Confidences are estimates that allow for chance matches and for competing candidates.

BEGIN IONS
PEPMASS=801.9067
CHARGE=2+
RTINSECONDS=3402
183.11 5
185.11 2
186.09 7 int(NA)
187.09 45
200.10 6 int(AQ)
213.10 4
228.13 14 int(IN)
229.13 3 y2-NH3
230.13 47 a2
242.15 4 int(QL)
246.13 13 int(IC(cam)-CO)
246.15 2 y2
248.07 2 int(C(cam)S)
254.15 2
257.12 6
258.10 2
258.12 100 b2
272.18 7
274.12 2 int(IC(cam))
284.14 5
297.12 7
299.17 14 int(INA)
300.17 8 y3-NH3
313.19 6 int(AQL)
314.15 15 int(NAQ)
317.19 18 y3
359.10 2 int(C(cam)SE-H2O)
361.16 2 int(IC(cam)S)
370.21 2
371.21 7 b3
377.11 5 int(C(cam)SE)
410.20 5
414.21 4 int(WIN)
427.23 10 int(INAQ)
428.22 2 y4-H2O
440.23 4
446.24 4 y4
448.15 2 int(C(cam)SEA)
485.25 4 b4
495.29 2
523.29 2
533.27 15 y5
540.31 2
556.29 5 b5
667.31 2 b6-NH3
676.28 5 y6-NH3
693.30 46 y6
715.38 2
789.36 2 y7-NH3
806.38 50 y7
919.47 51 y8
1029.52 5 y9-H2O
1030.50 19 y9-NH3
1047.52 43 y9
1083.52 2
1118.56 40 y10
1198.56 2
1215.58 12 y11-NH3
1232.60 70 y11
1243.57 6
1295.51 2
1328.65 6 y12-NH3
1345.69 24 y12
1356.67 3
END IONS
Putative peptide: AWINAQLIC(cam)SEAAR
Assignment confidence: near certain
Runners-up: none
Modified residues: carbamidomethylation on C9
Calculated monoisotopic mass: 1601.7984 Da
Precursor mass error: +0.3 ppm
Cleavages seen: 11 of 13
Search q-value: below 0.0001
From protein: Flagellar attachment zone protein 1 conserved domain-containing protein (LMXM_26_1960, E9AYH6)
Location: 285-298
Precursor neutral mass: 1601.799 Da
Order not shown by the fragments: A1-W2, A13-R14

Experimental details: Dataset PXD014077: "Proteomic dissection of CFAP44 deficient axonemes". The specimen is from Leishmania mexicana MHOM/GT/2001/U1103. Sample conditions: strain: MHOM/GT/2001/U1103 Cas9 T7; material: flagellar skeletons (axonemes) of promastigotes; genotype: parental (Cas9 T7); extract: detergent- and salt-insoluble flagellar skeleton fraction. For digestion, trypsin was used. Instrument = Q Exactive; fragmentation = HCD.